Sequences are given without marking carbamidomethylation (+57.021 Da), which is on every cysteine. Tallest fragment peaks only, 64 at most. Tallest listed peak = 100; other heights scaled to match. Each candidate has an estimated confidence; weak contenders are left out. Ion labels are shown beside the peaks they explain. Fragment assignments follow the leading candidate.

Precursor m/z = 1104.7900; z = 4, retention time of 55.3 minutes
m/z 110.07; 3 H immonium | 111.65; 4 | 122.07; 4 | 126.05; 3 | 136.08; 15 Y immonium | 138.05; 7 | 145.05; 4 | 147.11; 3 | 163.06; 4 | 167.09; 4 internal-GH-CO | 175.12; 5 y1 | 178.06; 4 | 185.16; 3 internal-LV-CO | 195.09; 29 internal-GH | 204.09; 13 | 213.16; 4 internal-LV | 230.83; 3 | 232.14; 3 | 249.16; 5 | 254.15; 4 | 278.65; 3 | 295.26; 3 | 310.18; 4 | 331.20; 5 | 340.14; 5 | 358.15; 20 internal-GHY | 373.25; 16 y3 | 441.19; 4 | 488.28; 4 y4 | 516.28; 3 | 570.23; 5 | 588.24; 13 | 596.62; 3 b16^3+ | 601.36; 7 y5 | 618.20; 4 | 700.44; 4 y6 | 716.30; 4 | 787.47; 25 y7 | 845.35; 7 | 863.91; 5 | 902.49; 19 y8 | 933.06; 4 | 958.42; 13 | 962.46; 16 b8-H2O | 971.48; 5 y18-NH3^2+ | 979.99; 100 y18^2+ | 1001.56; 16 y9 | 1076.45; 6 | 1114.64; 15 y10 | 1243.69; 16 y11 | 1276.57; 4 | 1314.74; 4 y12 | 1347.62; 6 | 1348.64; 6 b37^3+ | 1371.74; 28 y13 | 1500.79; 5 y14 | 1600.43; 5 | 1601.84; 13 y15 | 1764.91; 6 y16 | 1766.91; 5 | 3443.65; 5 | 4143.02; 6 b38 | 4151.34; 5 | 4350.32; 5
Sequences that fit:
* [Carbamyl]-GHLFRPDNFIFGQSGAGNNWAKGHYTEGAELVDSVLDVVR	85%
* GHLFRPDNFIFGQSGAGNNWAK[Carbamyl]GHYTEGAELVDSVLDVVR	5%
The doubt is over which residue is modified.
Mods: carbamylation on the N-terminus | Molecular formula: C197H291N57O60 | Calculated monoisotopic mass: 4415.1472 Da | Precursor error: -3.7 ppm | Explained intensity: 69% | Cleavages seen: 18 of 39 | Source protein: Tubulin beta-3 chain (TUBB3, Q13509) | Residues: 82-121 | Precursor neutral mass: 4415.131 Da | Stretches of unproven order: G1-A16, G17-K22, G23-H24

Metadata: Taxon: Homo sapiens. Which fragmentation method? HCD.